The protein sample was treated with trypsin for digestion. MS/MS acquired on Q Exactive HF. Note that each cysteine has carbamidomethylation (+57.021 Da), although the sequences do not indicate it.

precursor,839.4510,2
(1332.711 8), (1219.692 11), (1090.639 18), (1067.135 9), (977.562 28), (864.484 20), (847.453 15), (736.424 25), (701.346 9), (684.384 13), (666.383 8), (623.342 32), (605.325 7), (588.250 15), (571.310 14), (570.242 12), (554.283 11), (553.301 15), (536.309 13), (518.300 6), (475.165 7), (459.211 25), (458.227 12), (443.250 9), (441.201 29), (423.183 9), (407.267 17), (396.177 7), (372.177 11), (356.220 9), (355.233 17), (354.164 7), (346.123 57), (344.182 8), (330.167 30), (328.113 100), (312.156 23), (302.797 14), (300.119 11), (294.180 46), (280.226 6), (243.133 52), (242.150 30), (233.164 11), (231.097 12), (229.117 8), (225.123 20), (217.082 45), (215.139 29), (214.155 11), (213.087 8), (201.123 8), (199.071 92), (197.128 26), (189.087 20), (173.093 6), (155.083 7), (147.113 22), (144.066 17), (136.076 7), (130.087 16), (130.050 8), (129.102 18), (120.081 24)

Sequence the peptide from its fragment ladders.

Converting the precursor at m/z 839.4510 (2+) to neutral mass gives 1676.887 Da.

y ions: C-terminus first, starting mass water plus a proton (19.018):
y1 147.113: +128.095 = K
y2 294.180: +147.067 = F
y3 407.267: +113.087 = L/I
y4 536.309: +129.042 = E
y5 623.342: +87.033 = S
y6 736.424: +113.082 = L/I
y7 864.484: +128.060 = Q
y8 977.562: +113.078 = L/I
y9 1090.639: +113.077 = L/I
y10 1219.692: +129.053 = E
Gap between the last y ion and the whole peptide (MH+): 458.20 = an unread stretch

Reading from the N-terminal end, the b series starts at a proton (1.007):
b2 217.082: +216.075 = maybe D + T, or E + S; order not shown
b3 346.123: +129.041 = E
b4 459.211: +113.088 = L/I
b5 588.250: +129.039 = E
b6 701.346: +113.096 = L/I

That gives <gap 216.075>ELELLQLSELFK; these steps do not settle the rest. L is written for L/I.

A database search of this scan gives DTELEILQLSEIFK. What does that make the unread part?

- DT: calculated 216.075, observed 216.075
Peptide mass: 1676.887 Da (calculated).

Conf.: very strong
Fragment matches: 147.113 -> y(1) +K, 294.180 -> y(2) +F, 407.267 -> y(3) +I, 536.309 -> y(4) +E, 623.342 -> y(5) +S, 736.424 -> y(6) +L, 864.484 -> y(7) +Q, 977.562 -> y(8) +L, 1090.639 -> y(9) +I, 1219.692 -> y(10) +E, 217.082 -> b(2) +DT, 346.123 -> b(3) +E, 459.211 -> b(4) +L, 588.250 -> b(5) +E, 701.346 -> b(6) +I, 129.102 -> y(1)-H2O, 130.087 -> y(1)-NH3, 518.300 -> y(4)-H2O, 605.325 -> y(5)-H2O, 847.453 -> y(7)-NH3, 199.071 -> b(2)-H2O, 328.113 -> b(3)-H2O, 441.201 -> b(4)-H2O, 570.242 -> b(5)-H2O, 189.087 -> a(2), 201.123 -> internal-LS, 213.087 -> internal-TE-H2O, 214.155 -> internal-LQ-CO, 215.139 -> internal-EL-CO, 225.123 -> internal-EL-H2O, 231.097 -> internal-TE, 242.150 -> internal-LQ, 243.133 -> internal-EL, 312.156 -> internal-LSE-H2O, 330.167 -> internal-LSE, 344.182 -> internal-TEL, 354.164 -> internal-ELE-H2O, 355.233 -> internal-ILQ, 356.220 -> internal-LEI, 372.177 -> internal-ELE, 443.250 -> internal-LSEI, 458.227 -> internal-QLSE, 120.081 -> F immonium